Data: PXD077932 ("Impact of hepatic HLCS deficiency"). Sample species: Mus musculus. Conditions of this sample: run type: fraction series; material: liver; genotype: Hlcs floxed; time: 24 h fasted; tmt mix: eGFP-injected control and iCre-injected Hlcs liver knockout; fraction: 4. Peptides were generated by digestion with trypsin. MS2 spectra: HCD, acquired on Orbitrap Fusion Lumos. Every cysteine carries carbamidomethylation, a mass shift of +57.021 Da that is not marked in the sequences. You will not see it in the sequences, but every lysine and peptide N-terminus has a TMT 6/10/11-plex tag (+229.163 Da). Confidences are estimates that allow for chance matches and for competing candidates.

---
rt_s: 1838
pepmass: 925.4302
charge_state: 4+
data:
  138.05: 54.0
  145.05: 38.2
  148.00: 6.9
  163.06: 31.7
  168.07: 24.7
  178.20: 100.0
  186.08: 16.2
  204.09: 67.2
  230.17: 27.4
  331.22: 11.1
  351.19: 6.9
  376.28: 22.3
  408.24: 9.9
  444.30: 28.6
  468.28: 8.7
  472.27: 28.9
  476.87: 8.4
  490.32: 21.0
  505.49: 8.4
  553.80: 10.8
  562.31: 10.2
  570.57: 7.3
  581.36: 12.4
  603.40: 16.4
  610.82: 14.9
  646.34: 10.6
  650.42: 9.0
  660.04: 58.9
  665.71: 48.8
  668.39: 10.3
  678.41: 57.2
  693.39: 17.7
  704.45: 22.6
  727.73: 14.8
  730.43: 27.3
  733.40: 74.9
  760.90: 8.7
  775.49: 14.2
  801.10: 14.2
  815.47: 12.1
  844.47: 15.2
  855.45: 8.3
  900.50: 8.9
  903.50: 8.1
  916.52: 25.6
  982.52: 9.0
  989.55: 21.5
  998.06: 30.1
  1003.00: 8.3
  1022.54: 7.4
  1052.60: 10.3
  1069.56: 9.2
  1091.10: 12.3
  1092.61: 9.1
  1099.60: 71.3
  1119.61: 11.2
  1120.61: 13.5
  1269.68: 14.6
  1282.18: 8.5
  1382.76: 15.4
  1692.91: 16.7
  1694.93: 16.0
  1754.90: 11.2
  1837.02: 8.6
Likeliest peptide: TIPHHQYN[+1702.5813]ATINK with an M+1 precursor
Probability correct: 0.90
PTMs: an N-glycan of composition HexNAc2Hex8 on N8 | Formula: C148[13C]8H251N25[15N]2O74 | Calculated monoisotopic mass: 3696.6917 Da | Matched intensity: 54% | Organism: Mus musculus | Precursor neutral mass: 3697.692 Da (M+1 peak) | Order not shown by the fragments: P3-H4
Peaks accounted for: HexNAc fragment oxonium 138.05 | HexNAc-2H2O oxonium 168.07 | HexNAc-H2O oxonium 186.08 | HexNAc oxonium 204.09 | cleaved tag 230.17 | b1 331.22 | y1 376.28 | b5++ 408.24 | b2 444.30 | b6++ 472.27 | y2 490.32 | b7++ 553.80 | y3 603.40 | b8++ 610.82 | b9++ 646.34 | a4 650.42 | Y0+++ 665.71 | b4 678.41 | y4 704.45 | Y1+++ 733.40 | y5 775.49 | Y2+++ 801.10 | b5 815.47 | Y0++ 998.06 | y7 1052.60 | Y1++ 1099.60 | Y3++ 1282.18